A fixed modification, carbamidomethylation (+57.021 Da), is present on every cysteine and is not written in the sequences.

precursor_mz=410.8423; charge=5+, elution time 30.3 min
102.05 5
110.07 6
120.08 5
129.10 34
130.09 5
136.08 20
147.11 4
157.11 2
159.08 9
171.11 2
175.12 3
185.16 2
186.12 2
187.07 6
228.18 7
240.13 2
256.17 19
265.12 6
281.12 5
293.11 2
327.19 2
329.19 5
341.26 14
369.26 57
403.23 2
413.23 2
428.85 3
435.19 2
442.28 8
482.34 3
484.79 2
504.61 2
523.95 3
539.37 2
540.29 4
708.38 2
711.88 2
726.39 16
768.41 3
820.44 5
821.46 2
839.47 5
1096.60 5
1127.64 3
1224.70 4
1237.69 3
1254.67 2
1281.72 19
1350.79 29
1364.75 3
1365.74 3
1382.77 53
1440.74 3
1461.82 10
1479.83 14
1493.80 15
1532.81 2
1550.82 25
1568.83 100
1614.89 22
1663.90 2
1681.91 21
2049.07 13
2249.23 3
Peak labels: 147.11 [y1+ +K]; 726.39 [y5+]; 839.47 [y6+ +L]; 1096.60 [y8+ +EK]; 1224.70 [y9+ +K]; 1281.72 [y10+ +G]; 1382.77 [y11+ +T]; 504.61 [y12+++ +E]; 1568.83 [y13+ +G]; 1681.91 [y14+ +L]; 256.17 [b2+ +RV]; 369.26 [b3+ +L]; 482.34 [b4+ +L]; 539.37 [b5+ +G]; 129.10 [y1-H2O+]; 130.09 [y1-NH3+]; 540.29 [y8-NH3++]; 1364.75 [y11-H2O+]; 1365.74 [y11-NH3+]; 1493.80 [y12-H2O+]; 1550.82 [y13-H2O+]; 1663.90 [y14-H2O+]; 120.08 [b2-NH3++]; 228.18 [a2+]; 341.26 [a3+]; 159.08 [TG internal]; 171.11 [LG internal]; 186.12 [GK internal]; 187.07 [GE internal]; 102.05 [immonium E]; 136.08 [immonium Y]
Likeliest peptide: RVLLGETGKEKLPRYYK - 99%
Mass error: +0.8 ppm | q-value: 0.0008 | From protein: Small ribosomal subunit protein uS17 (Rps11, P62281) | Taxon: Mus musculus | Observed mass: 2049.175 Da

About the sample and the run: The sample derives from Mus musculus. Keep in mind that nobody digested this sample with a protease before measuring it. Instrument = Q Exactive.